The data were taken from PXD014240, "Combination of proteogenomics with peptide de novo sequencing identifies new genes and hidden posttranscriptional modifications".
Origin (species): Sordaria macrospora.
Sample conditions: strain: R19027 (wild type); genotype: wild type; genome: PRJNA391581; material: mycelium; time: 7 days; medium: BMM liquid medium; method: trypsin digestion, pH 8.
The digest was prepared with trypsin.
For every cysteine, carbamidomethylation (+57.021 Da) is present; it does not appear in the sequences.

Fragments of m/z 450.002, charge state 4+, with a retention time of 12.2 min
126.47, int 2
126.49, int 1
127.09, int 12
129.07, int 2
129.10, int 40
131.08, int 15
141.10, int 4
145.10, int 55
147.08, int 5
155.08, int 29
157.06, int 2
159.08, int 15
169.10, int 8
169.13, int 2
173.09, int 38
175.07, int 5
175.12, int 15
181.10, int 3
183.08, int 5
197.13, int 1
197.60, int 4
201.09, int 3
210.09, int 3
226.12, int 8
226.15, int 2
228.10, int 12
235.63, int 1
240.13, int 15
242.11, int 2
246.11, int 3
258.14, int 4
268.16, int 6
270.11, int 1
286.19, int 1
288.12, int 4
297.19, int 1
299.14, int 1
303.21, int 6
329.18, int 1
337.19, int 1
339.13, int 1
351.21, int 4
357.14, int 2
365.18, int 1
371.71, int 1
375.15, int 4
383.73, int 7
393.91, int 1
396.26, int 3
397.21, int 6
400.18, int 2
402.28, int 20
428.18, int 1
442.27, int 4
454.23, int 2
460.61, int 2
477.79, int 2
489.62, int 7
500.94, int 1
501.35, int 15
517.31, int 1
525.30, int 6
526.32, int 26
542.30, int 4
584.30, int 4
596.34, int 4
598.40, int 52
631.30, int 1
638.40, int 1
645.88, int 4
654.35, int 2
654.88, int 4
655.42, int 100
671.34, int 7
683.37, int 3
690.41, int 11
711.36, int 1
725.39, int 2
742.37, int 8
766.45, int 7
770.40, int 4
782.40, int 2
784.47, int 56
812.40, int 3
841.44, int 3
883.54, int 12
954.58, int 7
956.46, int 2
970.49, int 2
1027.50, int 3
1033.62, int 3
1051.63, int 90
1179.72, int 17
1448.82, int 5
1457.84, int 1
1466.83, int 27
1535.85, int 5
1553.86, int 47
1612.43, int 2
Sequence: ATASSAEKPAVEGPVVKR
Reliability: very strong, 99%
Mods: none; Theoretical neutral mass: 1795.9792 Da; Protein's organism: Sordaria macrospora; Order taken from the database: A1-T2
Annotated peaks: y(6) = 655.42, y(10) = 1051.63, y(7) = 784.47, a(2) = 145.10, y(5) = 598.40, y(15) = 1553.86, b(2) = 173.09, b(2)-18 = 155.08, y(14) = 1466.83, y(10)(2+) = 526.32, y(3) = 402.28, y(11) = 1179.72, int AS = 159.08, int EK-18 = 240.13, y(4) = 501.35, y(1) = 175.12, int AS-28 = 131.08, y(8) = 883.54, int ASS-18 = 228.10, y(13)(2+) = 690.41, int PA = 169.10, b(3)-18 = 226.12, y(9) = 954.58, y(7)-18(2+) = 383.73, y(7)-18 = 766.45, y(14)(3+) = 489.62, y(2) = 303.21, int PAVE = 397.21, int PAV = 268.16, int SS = 175.07, y(15)-18 = 1535.85, int SS-28 = 147.08, int AE-18 = 183.08, y(14)-18 = 1448.82, y(8)(2+) = 442.27, y(10)(3+) = 351.21, y(12)(2+) = 654.88, int PA-28 = 141.10, y(16)(3+) = 542.30, int SAE = 288.12, int EK = 258.14, y(12)-18(2+) = 645.88, int SSAE = 375.15, int ASS = 246.11, y(10)-18 = 1033.62, int KPAV = 396.26, int AE = 201.09, y(9)(2+) = 477.79, int SS-18 = 157.06, int PAVEG = 454.23, y(13)(3+) = 460.61, b(5)-18 = 400.18, int PV-28 = 169.13, int SAE-18 = 270.11, y(10)-18(2+) = 517.31, int PV = 197.13, y(2)-17 = 286.19, int AEK = 329.18, y(6)-17 = 638.40, int KPA = 297.19, y(11)(3+) = 393.91